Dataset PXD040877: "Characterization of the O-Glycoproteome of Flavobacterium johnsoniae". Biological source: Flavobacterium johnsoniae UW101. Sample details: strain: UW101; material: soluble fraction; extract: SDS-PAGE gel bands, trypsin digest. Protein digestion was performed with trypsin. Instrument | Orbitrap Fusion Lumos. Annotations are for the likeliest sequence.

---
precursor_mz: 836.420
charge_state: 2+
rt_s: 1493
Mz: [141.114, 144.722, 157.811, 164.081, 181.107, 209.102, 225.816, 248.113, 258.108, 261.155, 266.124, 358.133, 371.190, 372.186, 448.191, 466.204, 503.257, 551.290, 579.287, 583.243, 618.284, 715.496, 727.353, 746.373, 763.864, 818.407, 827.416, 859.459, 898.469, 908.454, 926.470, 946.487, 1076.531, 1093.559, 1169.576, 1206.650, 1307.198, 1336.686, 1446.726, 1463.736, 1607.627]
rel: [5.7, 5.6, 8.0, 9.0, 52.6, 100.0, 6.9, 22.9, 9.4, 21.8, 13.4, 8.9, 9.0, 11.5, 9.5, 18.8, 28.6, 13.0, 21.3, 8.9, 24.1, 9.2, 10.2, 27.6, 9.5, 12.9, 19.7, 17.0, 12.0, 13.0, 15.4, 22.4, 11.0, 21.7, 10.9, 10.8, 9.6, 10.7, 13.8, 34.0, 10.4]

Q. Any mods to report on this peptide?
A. No, none to report.

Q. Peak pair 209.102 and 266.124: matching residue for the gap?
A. The two peaks differ by 57.022; this matches glycine (G), residue mass 57.021.

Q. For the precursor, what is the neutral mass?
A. That works out to 1670.825 Da: (m/z − 1.00728) × 2.

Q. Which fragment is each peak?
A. b_2 209.102; a_2 181.107; y_13 1463.736; y_4 503.257; y_6 746.373; y_5 618.284; b_3-H2O 248.113; y_8 946.487; y_2 261.155; y_9 1093.559; b_6 579.287; prec-H2O^2 827.416; b_5 466.204; y_7 859.459; b_9 926.470; y_13-NH3 1446.726; b_3 266.124; a_6 551.290; b_9-H2O 908.454; a_9 898.469; y_3-NH3 372.186; y_9-NH3 1076.531; y_10 1206.650; b_5-H2O 448.191; int(GAE) 258.108; int(GAEL) 371.190; int(DNQ) 358.133

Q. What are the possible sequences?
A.
1. HAGAELFSLKDNQNK, probability 0.99

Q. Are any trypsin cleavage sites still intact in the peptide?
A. Yes, 1; the enzyme did not cut after K10.